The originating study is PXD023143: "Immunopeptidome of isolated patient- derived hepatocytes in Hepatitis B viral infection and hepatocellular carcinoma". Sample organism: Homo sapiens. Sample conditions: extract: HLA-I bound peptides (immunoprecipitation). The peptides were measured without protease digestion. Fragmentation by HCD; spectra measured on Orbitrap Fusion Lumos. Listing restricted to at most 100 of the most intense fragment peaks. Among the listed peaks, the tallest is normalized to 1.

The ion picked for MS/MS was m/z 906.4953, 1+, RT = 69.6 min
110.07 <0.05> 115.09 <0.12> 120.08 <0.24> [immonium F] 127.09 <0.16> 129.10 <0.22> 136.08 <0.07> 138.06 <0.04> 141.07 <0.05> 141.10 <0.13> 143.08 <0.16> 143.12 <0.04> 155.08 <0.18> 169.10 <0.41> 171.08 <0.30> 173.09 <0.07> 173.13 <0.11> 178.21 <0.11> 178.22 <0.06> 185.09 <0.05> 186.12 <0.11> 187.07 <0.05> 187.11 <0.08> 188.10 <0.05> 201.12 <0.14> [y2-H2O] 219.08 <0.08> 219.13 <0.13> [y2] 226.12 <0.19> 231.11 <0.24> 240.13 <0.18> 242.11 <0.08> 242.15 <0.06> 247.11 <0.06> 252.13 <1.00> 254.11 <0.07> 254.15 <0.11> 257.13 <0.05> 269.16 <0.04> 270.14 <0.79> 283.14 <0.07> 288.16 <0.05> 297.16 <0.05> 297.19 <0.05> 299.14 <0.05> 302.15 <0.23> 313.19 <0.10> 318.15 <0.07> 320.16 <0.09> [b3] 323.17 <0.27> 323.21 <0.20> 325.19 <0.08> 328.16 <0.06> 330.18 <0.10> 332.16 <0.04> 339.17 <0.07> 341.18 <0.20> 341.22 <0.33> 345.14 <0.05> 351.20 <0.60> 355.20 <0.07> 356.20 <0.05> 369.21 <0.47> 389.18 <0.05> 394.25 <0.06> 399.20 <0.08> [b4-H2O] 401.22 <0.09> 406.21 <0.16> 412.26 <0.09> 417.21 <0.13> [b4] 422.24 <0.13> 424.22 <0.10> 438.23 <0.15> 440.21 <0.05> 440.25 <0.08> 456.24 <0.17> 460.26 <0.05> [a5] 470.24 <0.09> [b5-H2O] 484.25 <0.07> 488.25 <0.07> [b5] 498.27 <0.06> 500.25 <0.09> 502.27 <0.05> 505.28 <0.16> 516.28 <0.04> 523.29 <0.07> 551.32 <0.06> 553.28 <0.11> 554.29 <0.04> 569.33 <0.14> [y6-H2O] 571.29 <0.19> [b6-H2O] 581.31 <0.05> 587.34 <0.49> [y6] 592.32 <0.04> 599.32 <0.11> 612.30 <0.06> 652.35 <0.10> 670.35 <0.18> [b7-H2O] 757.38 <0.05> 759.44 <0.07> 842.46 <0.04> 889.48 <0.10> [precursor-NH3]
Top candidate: FTAPATVSL
Assignment confidence: confident
Other contenders: n/a
Theoretical neutral mass: 905.4858 Da | Intensity explained: 16% | Bonds covered: 4 of 8 | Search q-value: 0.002 | Order taken from the database: F1-A3, T6-V7, S8-L9